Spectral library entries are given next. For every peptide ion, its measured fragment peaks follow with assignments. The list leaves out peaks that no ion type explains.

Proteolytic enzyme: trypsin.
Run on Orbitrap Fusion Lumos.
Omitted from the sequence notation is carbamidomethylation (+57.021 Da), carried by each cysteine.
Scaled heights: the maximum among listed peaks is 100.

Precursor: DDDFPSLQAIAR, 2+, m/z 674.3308
120.081	6 [immonium F]
157.133	7 [internal AI-CO]
175.119	2 [y1]
185.092	2 [internal PS]
185.128	6 [internal AI]
203.066	3 [a2]
231.061	12 [b2]
246.155	3 [y2]
328.077	3 [b3-H2O]
346.087	35 [b3]
359.239	2 [y3]
426.233	1 [internal PSLQ]
430.278	4 [y4]
465.161	3 [a4]
493.156	1 [b4]
497.272	3 [internal PSLQA]
501.790	2 [y9 2+]
558.335	7 [y5]
671.419	5 [y6]
758.451	11 [y7]
837.498	2 [y8-H2O]
838.477	2 [y8-NH3]
855.503	100 [y8]
1002.570	4 [y9]
1117.602	2 [y10]
Confidence: firm

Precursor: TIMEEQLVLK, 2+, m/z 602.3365
101.071	4 [immonium Q]
104.053	4 [immonium M]
129.102	2 [y1-H2O]
130.086	2 [y1-NH3]
147.113	4 [y1]
187.144	100 [a2]
215.139	20 [b2]
233.095	3 [internal ME-CO]
258.108	2 [internal EQ]
260.197	6 [y2]
261.090	5 [internal ME]
341.217	1 [internal QLV]
346.181	1 [b3]
353.181	2 [internal EQL-H2O]
359.264	6 [y3]
369.140	3 [internal EEQ-H2O]
371.191	2 [internal EQL]
387.151	4 [internal EEQ]
390.133	3 [internal MEE]
470.260	2 [internal EQLV]
472.349	5 [y4]
500.236	5 [internal EEQL]
518.191	6 [internal MEEQ]
583.380	1 [y5-NH3]
586.252	1 [b5-H2O]
600.409	4 [y5]
711.440	1 [y6-H2O]
729.451	12 [y6]
840.478	3 [y7-H2O]
858.492	20 [y7]
972.507	1 [y8-NH3]
989.532	57 [y8]
Confidence: firm

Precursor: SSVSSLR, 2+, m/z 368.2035
112.086	3 [immonium R-NH3]
147.076	27 [a2]
157.060	6 [b2-H2O]
158.091	7 [y1-NH3]
159.112	18 [internal SV-CO]
169.096	3 [internal SV-H2O]
175.071	16 [b2]
175.119	46 [y1]
187.107	5 [internal SV]
256.128	9 [b3-H2O]
271.175	11 [y2-NH3]
288.203	4 [y2]
358.208	5 [y3-NH3]
375.234	15 [y3]
445.240	7 [y4-NH3]
462.266	100 [y4]
543.326	3 [y5-H2O]
561.334	47 [y5]
648.370	9 [y6]
Confidence: firm

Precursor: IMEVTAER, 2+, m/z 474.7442
102.055	1 [immonium E]
104.053	9 [immonium M]
173.092	1 [internal TA]
173.129	1 [internal VT-CO]
175.119	19 [y1]
183.113	2 [internal VT-H2O]
201.087	1 [internal AE]
201.123	3 [internal VT]
217.136	51 [a2]
229.118	2 [internal EV]
233.096	4 [internal ME-CO]
245.131	13 [b2]
261.089	7 [internal ME]
287.135	2 [y2-NH3]
304.161	2 [y2]
358.171	3 [y3-NH3]
360.158	2 [internal MEV]
374.175	5 [b3]
375.198	6 [y3]
459.221	3 [y4-NH3]
558.287	2 [y5-NH3]
575.313	35 [y5]
686.346	12 [y6-H2O]
704.356	100 [y6]
835.396	47 [y7]
Confidence: firm

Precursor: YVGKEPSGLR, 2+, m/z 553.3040
136.075	24 [immonium Y]
175.119	4 [y1]
186.123	17 [internal GK]
235.144	41 [a2]
263.138	9 [b2]
285.191	2 [internal VGK]
297.154	3 [internal GKE-H2O]
315.165	5 [internal GKE]
320.161	2 [b3]
355.197	1 [internal KEP]
414.233	4 [internal VGKE]
432.255	2 [y4]
448.255	1 [b4]
511.299	1 [y5-H2O]
512.278	2 [y5-NH3]
529.308	58 [y5]
559.284	3 [b5-H2O]
577.297	8 [b5]
658.350	35 [y6]
786.449	4 [y7]
825.452	1 [y8-H2O]
826.443	3 [y8-NH3]
843.466	100 [y8]
942.535	15 [y9]
Confidence: firm